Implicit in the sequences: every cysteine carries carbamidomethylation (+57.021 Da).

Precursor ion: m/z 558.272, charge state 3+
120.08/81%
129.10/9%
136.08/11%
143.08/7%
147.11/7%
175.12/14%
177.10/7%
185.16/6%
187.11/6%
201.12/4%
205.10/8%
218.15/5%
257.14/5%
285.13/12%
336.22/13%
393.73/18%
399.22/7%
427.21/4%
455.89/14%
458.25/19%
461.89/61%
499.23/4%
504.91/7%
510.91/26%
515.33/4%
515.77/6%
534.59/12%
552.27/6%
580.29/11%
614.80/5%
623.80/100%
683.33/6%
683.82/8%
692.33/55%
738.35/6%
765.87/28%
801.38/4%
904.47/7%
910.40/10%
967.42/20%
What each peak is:
y1 +R: 175.12
y4 +LNL: 515.33
y5++ +R: 336.22
y6++ +D: 393.73
y7++ +E: 458.25
y8++ +D: 515.77
y9++ +E: 580.29
y10++ +S: 623.80
y11++ +H: 692.33
y11+++: 461.89
y12++ +F: 765.87
y12+++: 510.91
y13++ +A: 801.38
y13+++: 534.59
b2 +AA: 143.08
b4 +FH: 427.21
y10-H2O++: 614.80
y11-H2O++: 683.33
y11-NH3++: 683.82
a4: 399.22
parent-H2O+++: 552.27
internal-FH-CO: 257.14
internal-FH: 285.13
Imm-F: 120.08
Rank 1: AAFHSEDEDRLNLR 99%
Modified residues: none
Intensity explained: 80%
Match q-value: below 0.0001
Measured neutral mass: 1671.794 Da

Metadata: Taxon: Methylocystis hydrogenophila. Recorded for this sample: strain: SC2; material: cells. Digested with trypsin. The spectra were recorded on Q Exactive.